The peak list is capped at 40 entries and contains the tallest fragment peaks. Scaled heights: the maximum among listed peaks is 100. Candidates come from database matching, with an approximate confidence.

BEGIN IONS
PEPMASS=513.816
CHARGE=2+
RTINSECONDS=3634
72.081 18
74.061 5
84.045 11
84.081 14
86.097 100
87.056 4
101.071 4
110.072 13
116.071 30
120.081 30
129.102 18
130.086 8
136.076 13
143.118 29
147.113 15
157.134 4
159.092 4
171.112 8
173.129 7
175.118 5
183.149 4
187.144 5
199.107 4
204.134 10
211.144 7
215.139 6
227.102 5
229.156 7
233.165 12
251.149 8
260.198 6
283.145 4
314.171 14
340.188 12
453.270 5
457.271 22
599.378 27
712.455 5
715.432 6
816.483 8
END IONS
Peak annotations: 86.097 is imm L/I; 457.271 is y8^2; 129.102 is y1-H2O; 72.081 is imm V; 147.113 is y1; 84.081 is imm K-NH3; 84.045 is imm Q-NH3; 816.483 is y7; 130.086 is y1-NH3; 211.144 is b2; 260.198 is y2; 715.432 is y6; 74.061 is imm T; 101.071 is imm Q; 183.149 is a2
Interpretation: IPTLQDVLK
ID confidence: very strong
PTMs: none
Chemical formula: C47H83N11O14
Matched intensity: 47%
Cleavages seen: 5 of 8
Residues whose order the peaks leave open: L4-V7

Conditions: The sample was obtained from Maribacter sp. MAR_2009_72. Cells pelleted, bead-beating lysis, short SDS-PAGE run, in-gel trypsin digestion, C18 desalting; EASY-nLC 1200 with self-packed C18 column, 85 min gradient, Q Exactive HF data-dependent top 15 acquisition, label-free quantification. Recorded for this sample: strain: MAR_2009_72 (DSM 29384); material: cells; medium: HaHa_100V with 0.3 g/L casamino acids; treatment: galactose; dose: 2 g/L; time: harvest at OD600 0.25. Enzymatic digestion was performed using trypsin. The peptide ions were fragmented by HCD; the mass spectrometer was Q Exactive HF.